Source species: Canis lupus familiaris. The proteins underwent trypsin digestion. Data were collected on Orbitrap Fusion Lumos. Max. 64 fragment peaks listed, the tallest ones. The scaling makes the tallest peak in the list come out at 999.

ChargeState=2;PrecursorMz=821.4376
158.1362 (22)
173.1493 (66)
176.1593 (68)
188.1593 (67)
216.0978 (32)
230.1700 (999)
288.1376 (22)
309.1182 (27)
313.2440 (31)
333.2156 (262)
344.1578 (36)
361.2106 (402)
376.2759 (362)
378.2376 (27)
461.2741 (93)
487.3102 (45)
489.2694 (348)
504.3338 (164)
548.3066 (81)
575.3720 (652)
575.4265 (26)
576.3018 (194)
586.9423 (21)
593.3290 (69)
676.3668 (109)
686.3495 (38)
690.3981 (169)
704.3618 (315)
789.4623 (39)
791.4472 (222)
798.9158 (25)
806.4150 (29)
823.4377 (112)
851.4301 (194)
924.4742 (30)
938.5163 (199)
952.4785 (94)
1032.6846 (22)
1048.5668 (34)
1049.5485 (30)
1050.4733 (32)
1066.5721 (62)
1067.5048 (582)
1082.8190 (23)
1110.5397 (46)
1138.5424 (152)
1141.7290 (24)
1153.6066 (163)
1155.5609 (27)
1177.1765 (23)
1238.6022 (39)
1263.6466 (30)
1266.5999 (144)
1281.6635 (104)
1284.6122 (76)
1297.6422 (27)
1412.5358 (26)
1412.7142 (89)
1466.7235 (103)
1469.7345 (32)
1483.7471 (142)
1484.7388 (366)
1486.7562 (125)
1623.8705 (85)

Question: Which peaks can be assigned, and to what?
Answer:
mz,ion
376.2759,y1
504.3338,y2
575.3720,y3
690.3981,y4
791.4472,y5
938.5163,y6
1066.5721,y7
1153.6066,y8
1281.6635,y9
361.2106,b1
489.2694,b2
576.3018,b3
704.3618,b4
851.4301,b5
952.4785,b6
1067.5048,b7
1138.5424,b8
1266.5999,b9
487.3102,y2-NH3
1048.5668,y7-H2O
1049.5485,y7-NH3
1263.6466,y9-H2O
686.3495,b4-H2O
1050.4733,b7-NH3
333.2156,a1
461.2741,a2
548.3066,a3
676.3668,a4
823.4377,a5
1110.5397,a8
1238.6022,a9
216.0978,QS internal
344.1578,QSQ internal
230.1700,cleaved tag

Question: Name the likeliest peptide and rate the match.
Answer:
* [TMT6plex]-MQSQFTDAQK[TMT6plex], probability 0.99

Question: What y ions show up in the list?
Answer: y1, y2, y3, y4, y5, y6, y7, y8 and y9.